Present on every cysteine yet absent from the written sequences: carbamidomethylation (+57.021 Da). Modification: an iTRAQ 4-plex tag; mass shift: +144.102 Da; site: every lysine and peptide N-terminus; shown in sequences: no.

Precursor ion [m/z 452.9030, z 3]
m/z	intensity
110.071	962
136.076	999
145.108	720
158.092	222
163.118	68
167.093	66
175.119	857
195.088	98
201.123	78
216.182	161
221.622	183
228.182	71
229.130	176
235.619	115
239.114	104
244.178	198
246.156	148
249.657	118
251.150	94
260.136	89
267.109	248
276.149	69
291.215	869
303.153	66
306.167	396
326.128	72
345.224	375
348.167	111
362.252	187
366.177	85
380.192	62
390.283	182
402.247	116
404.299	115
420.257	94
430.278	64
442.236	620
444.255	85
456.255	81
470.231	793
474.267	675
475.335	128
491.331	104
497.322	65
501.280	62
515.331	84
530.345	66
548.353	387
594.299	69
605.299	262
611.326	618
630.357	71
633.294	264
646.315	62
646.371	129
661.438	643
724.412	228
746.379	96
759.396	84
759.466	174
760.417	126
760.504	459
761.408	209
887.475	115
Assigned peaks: imm(H) = 110.071; imm(Y) = 136.076; tag ion = 145.108; y(1)-NH3 = 158.092; internal GH-CO = 167.093; y(1) = 175.119; internal GH = 195.088; y(2)-NH3 = 229.130; b(3)(2+) = 235.619; internal HE-CO = 239.114; y(2) = 246.156; internal LH = 251.150; internal HE = 267.109; b(1) = 276.149; y(5)(2+) = 306.167; y(3) = 345.224; internal HEV-H2O = 348.167; internal HEV = 366.177; internal LHE = 380.192; a(3) = 442.236; y(4)-H2O = 456.255; b(3) = 470.231; y(4) = 474.267; y(5)-NH3 = 594.299; a(4) = 605.299; y(5) = 611.326; b(4) = 633.294; y(6) = 724.412; b(5) = 746.379; y(7) = 887.475
Rank 1: MGHYLHEVAR, very high, 99%
Mods: only the fixed ones
Monoisotopic mass: 1355.6890 Da
Precursor mass error: -1.4 ppm
Matched intensity: 63%
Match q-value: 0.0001
Precursor neutral mass: 1355.687 Da
Peptide ends: one end was not made by the enzyme
Order taken from the database: G2-H3

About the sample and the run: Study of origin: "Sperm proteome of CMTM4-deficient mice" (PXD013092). The biological source of the sample is Mus musculus. Sample conditions: material: sperm; itraq mix: Cmtm4 knockout and wild type. The protein sample was treated with trypsin for digestion. MS/MS acquired on Q Exactive.